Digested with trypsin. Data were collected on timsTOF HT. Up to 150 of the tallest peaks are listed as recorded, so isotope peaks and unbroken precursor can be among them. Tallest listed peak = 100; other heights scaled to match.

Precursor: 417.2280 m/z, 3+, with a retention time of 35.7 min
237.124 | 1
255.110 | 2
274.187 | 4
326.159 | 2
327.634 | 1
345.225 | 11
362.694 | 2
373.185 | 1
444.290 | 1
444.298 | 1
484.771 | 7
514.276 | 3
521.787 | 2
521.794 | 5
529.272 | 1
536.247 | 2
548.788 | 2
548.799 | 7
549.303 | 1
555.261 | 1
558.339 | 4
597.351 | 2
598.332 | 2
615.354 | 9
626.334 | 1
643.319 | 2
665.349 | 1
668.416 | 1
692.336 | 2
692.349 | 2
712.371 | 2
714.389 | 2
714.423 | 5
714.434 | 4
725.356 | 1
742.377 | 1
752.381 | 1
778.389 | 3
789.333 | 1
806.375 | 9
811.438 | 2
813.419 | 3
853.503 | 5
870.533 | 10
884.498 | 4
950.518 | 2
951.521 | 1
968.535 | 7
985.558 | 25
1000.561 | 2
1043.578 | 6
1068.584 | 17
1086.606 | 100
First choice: YTDRVGNVAVR
ID confidence: almost certain, 99%
Modified residues: none
Chemical formula: C53H88N18O17
Precursor error: +3.7 ppm
Bond coverage: 9 of 10
Protein match: Tail fiber protein (A0A6M4B7C7)
Neutral mass: 1248.662 Da
Stretches of unproven order: V10-R11
Ions assigned: 237.12 (a2), 274.19 (y2), 345.23 (y3), 373.19 (internal TDR), 444.29 (y4), 484.77 (y9-NH3^2), 529.27 (b10-H2O^2), 536.25 (b4), 558.34 (y5), 598.33 (y6-NH3), 615.35 (y6), 692.34 (b6), 714.42 (y7), 778.39 (a7), 806.38 (b7), 853.50 (y8-NH3), 870.53 (y8), 968.54 (y9-NH3), 985.56 (y9), 1068.58 (y10-H2O), 1086.61 (y10)